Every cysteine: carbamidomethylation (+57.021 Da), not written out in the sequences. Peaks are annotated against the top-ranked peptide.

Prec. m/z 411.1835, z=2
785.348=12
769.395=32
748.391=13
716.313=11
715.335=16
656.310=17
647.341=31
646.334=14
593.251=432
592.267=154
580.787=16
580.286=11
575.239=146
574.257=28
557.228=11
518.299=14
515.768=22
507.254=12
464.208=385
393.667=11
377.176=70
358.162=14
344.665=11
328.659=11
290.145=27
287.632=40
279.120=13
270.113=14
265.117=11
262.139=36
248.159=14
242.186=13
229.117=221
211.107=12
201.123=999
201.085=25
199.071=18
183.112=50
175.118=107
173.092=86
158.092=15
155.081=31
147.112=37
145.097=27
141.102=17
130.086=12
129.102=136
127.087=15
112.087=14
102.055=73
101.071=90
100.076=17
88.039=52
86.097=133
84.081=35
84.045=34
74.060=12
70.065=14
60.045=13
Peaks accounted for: 60.045 [S immonium] | 86.097 [L/I immonium] | 88.039 [a1] | 112.087 [R-NH3 immonium] | 158.092 [y1-NH3] | 175.118 [y1] | 201.123 [a2] | 211.107 [b2-H2O] | 229.117 [b2] | 290.145 [y2] | 344.665 [y6-H2O++] | 358.162 [b3] | 377.176 [y3] | 464.208 [y4] | 575.239 [y5-H2O] | 593.251 [y5]
Likeliest peptide: DLQ[Deamidated]SSDR - highly likely, 95%
Formula: C31H52N10O16; Precursor mass error: -4.7 ppm; Matched intensity: 67%; Bond coverage: 5 of 6; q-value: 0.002; From protein: Glucose-6-phosphate 1-dehydrogenase (G6PD, P11413); Residues: 176-182; Measured neutral mass: 820.352 Da; Order taken from the database: D1-L2

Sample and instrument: The sample is from Homo sapiens. Sample details: strain: HEK293T; material: immunoprecipitated Flag-tagged G6PD (gel band); extract: anti-Flag immunoprecipitation, in-gel tryptic digest. The peptides come from proteins digested with trypsin. The spectra come from Q Exactive, and fragmentation was by HCD.